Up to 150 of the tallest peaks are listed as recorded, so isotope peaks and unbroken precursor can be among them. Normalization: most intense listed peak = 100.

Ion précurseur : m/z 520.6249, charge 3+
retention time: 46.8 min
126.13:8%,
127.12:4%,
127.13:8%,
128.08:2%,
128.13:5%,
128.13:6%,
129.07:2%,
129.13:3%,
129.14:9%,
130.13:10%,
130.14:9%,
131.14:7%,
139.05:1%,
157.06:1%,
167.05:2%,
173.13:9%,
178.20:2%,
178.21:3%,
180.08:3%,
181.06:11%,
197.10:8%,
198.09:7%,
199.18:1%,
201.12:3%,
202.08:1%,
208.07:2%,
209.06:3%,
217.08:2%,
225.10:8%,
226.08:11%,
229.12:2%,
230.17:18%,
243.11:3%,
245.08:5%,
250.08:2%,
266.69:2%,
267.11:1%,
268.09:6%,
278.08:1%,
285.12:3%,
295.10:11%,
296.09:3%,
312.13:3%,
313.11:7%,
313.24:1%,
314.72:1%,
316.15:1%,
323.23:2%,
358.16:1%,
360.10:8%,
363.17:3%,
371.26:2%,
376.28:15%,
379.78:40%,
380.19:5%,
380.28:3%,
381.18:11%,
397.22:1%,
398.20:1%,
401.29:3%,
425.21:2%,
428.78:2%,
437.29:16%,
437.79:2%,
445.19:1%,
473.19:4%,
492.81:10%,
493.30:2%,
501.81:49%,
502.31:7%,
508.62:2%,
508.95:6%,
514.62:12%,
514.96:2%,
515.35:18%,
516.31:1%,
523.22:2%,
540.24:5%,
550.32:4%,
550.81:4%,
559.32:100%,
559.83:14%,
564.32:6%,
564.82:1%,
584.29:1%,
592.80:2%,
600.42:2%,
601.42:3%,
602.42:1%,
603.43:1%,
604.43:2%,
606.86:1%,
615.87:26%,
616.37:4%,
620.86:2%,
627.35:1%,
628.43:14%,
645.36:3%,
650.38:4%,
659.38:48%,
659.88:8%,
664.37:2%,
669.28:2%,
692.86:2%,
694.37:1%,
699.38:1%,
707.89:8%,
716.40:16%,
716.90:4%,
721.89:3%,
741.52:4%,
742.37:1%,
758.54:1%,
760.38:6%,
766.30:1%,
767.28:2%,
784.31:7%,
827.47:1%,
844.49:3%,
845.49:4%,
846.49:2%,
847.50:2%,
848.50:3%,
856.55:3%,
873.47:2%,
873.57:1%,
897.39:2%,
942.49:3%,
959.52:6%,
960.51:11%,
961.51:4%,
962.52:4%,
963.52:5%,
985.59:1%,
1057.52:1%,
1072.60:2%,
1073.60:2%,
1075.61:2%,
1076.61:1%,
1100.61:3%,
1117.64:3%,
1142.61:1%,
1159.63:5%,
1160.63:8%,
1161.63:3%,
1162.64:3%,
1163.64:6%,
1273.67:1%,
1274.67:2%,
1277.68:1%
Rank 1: QNSLDEDLIRK(tmt) (almost certain, 99%)
Formula: C63[13C]4H115N18[15N]O23 | Monoisotopic mass: 1558.8518 Da | Protein: Ubiquitin-like modifier-activating enzyme 1 (Uba1, Q02053) | Neutral mass: 1558.853 Da | Order not fixed by the main ion series: none
Assigned peaks: 376.28: y1 | 266.69: y2++ | 323.23: y3++ | 758.54: y4 | 379.78: y4++ | 873.57: y5 | 437.29: y5++ | 501.81: y6++ | 1117.64: y7 | 559.32: y7++ | 615.87: y8++ | 659.38: y9++ | 716.40: y10++ | 243.11: b2 | 592.80: b10++ | 515.35: y2-NH3 | 628.43: y3-NH3 | 314.72: y3-NH3++ | 741.52: y4-NH3 | 371.26: y4-NH3++ | 856.55: y5-NH3 | 428.78: y5-NH3++ | 985.59: y6-NH3 | 492.81: y6-H2O++ | 1100.61: y7-NH3 | 550.32: y7-H2O++ | 550.81: y7-NH3++ | 606.86: y8-H2O++ | 650.38: y9-H2O++ | 707.89: y10-NH3++ | 225.10: b2-H2O | 226.08: b2-NH3 | 312.13: b3-H2O | 313.11: b3-NH3 | 425.21: b4-H2O | 540.24: b5-H2O | 669.28: b6-H2O | 784.31: b7-H2O | 897.39: b8-H2O | 584.29: b10-NH3++ | 514.62: parent-H2O+++ | 173.13: int. SL-CO | 201.12: int. SL | 202.08: int. NS | 217.08: int. DE-CO | 229.12: int. LD | 245.08: int. DE | 316.15: int. SLD | 358.16: int. LDE | 360.10: int. DED | 445.19: int. SLDE | 473.19: int. LDED | 230.17: whole tag | 126.13: reporter | 127.12: reporter | 127.13: reporter | 128.13: reporter | 128.13: reporter | 129.13: reporter | 129.14: reporter | 130.13: reporter | 130.14: reporter | 131.14: reporter | 380.28: y4++ M+1 | 437.79: y5++ M+1 | 502.31: y6++ M+1 | 514.96: parent-H2O+++ M+1 | 559.83: y7++ M+1 | 616.37: y8++ M+1 | 659.88: y9++ M+1 | 716.90: y10++ M+1

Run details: Biological source: Mus musculus. Experimental condition: run type: fraction series; material: liver; genotype: Hlcs floxed; time: 24 h fasted; tmt mix: eGFP-injected control and iCre-injected Hlcs liver knockout; fraction: 12. Cleaved with trypsin. MS instrument: Orbitrap Fusion Lumos | fragmentation: HCD.